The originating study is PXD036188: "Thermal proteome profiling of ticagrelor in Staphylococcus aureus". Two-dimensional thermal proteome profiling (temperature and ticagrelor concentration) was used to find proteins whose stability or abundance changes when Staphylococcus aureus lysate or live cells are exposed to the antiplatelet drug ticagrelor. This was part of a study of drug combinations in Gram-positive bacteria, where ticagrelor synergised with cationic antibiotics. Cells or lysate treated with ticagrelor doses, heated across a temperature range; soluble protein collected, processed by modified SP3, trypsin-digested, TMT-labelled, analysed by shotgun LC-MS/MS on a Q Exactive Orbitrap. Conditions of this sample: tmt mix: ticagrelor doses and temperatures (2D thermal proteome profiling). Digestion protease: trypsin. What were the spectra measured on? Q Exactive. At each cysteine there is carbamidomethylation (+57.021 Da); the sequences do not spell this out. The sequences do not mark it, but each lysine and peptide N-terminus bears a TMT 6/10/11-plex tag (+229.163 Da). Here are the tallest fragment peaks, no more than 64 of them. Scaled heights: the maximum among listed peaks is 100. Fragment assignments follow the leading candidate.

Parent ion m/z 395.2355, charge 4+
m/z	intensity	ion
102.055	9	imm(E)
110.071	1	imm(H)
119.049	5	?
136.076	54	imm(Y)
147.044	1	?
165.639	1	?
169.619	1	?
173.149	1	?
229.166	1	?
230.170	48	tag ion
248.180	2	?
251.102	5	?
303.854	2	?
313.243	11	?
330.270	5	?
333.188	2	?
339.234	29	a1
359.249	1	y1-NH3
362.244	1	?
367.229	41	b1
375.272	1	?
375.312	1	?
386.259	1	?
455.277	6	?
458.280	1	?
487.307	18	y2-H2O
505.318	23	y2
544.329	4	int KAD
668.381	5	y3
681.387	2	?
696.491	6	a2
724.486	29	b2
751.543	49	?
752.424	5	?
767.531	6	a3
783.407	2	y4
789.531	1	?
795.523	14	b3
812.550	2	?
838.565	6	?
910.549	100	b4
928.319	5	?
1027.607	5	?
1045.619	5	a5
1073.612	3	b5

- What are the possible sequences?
  HKADYEK
Chance of being right: 98%

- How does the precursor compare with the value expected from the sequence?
  The theoretical value, m/z 395.2368, yields a relative error of -3.3 ppm.

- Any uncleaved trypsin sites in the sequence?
  Missed cleavages: 1; C-terminal to K2.

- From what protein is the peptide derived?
  MntC (mntC, Q8VQS9), residues 166 to 172; number of other genes with the same peptide: 1.